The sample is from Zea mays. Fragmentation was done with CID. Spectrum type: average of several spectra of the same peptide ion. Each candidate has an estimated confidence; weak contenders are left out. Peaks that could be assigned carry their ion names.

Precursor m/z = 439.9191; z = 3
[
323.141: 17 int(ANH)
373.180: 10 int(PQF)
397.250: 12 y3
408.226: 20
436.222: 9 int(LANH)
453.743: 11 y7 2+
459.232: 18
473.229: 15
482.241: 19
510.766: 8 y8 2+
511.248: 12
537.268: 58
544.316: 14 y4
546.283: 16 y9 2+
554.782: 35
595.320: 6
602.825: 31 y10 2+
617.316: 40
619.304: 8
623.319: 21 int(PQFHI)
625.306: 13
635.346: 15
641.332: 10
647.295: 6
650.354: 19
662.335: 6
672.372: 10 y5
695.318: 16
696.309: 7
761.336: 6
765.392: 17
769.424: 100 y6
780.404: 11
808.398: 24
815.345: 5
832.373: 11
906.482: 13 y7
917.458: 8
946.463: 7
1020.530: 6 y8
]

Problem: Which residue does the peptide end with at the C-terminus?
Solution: Lysine [K].

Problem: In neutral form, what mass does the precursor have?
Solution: 1316.735 Da, obtained as 3 × (m/z − 1.00728).

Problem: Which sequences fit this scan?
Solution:
  ILANHPQFHIK 0.99